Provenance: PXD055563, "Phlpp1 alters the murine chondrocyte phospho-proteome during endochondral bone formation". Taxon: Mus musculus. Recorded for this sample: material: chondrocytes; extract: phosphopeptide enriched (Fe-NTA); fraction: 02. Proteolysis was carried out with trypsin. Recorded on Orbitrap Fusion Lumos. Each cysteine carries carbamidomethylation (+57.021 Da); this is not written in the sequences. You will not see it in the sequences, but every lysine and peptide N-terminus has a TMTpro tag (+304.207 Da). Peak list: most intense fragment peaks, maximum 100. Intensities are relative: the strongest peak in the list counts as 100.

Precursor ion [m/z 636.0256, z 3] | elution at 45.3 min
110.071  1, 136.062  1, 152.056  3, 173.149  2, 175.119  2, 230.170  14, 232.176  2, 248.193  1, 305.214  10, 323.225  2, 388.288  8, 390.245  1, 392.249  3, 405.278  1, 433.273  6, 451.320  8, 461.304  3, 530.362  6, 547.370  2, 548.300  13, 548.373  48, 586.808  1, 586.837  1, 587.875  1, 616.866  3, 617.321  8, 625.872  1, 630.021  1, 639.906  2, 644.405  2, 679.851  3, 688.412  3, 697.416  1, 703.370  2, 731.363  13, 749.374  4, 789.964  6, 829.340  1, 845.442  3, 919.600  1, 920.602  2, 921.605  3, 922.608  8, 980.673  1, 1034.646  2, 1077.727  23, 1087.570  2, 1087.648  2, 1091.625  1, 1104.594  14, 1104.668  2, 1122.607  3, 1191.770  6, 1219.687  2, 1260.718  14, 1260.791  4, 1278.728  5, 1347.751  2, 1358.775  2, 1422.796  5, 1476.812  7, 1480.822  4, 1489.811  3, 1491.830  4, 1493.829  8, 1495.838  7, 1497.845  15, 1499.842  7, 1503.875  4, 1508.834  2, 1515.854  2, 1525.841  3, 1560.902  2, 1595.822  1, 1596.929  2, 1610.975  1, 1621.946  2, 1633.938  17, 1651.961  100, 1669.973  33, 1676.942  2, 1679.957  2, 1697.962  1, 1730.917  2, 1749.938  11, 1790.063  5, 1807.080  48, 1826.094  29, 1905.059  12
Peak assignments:
451.32: y1
548.37: y2
980.67: y3
1077.73: y4
1191.77: y5
1358.78: y6
433.27: b1
548.30: b2
829.34: b4
679.85: b6++
530.36: y2-H2O
587.88: y5-NH3++
1260.79: y6-H3PO4
688.41: y7-H3PO4++
617.32: b3-H3PO4
731.36: b4-H3PO4
1260.72: b6-H3PO4
405.28: a1
630.02: p-H2O+++
644.41: int NPK
305.21: intact tag
Proposed peptide: QDS(+79.97)NPKPK
Match confidence: almost certain
Molecular formula: C62[13C]21H140N15[15N]6O26P | Cleavages seen: 7 of 7 | Protein match: Cordon-bleu protein-like 1 (Cobll1, Q3UMF0)